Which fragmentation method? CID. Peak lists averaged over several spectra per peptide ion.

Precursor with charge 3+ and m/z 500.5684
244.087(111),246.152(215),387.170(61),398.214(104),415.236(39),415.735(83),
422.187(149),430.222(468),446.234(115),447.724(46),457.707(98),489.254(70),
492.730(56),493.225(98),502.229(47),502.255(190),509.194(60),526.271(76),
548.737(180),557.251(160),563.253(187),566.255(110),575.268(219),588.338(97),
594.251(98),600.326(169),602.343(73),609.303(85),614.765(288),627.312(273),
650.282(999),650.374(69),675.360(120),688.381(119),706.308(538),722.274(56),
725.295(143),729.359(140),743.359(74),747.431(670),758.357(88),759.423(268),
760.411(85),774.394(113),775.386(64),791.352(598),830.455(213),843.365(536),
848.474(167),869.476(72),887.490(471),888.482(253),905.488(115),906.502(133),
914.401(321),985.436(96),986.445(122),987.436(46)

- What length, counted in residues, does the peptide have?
  Number of residues: 14.

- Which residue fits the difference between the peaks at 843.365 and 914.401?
  Gap 71.036: alanine (A), residue mass 71.037.

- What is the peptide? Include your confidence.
  SLADQAAHMEAEAR
Estimated confidence: 99%

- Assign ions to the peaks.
  246.152 y(2)
446.234 y(4)
575.268 y(5)
706.308 y(6)
843.365 y(7)
422.187 y(7)^2
914.401 y(8)
457.707 y(8)^2
985.436 y(9)
493.225 y(9)^2
557.251 y(10)^2
614.765 y(11)^2
650.282 y(12)^2
563.253 b(11)^2
548.737 y(10)-17^2

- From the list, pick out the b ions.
  b11.

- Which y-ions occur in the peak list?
  y2, y4, y5, y6, y7, y8, y9, y10, y11 and y12.

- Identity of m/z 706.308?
  m/z 706.308 is identified as y(6), representing the last 6 residues (MEAEAR), charge 1+.

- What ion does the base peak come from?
  m/z 650.282 = y(12)^2; the last 12 residues (ADQAAHMEAEAR), charge 2+.